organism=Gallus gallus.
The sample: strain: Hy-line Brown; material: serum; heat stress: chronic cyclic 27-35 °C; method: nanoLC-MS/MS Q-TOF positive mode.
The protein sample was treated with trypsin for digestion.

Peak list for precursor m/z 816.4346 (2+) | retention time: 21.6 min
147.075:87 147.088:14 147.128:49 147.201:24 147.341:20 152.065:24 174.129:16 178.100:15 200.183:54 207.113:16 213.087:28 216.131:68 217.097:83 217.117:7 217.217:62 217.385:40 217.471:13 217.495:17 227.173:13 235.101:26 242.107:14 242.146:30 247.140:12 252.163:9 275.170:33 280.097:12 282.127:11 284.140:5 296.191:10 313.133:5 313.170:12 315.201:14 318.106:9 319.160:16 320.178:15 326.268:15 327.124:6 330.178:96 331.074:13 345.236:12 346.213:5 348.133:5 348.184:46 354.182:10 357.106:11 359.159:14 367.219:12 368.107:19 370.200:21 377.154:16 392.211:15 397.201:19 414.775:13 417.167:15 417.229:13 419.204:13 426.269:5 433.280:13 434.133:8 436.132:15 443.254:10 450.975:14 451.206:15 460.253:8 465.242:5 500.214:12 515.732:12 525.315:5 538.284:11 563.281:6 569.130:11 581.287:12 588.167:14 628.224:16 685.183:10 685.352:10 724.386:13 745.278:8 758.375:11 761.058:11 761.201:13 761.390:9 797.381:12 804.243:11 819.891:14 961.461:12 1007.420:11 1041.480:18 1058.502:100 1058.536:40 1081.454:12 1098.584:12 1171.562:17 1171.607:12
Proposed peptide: FSLLLPSNVVQDSGR
Probability correct: 0.90
Molecular formula: C72H118N20O23 | Theoretical neutral mass: 1630.8679 Da | Precursor error: -8.1 ppm | Bonds covered: 6 of 14 | Precursor neutral mass: 1630.855 Da
Fragment matches: 330.178 [b3-18] | 217.097 [b2-18] | 348.184 [b3] | 1058.536 [y10] | 235.101 [b2] | 1041.480 [y10-17] | 207.113 [a2] | 319.160 [y3] | 417.167 [y4-17] | 961.461 [y9] | 1171.607 [y11] | 443.254 [b4-18]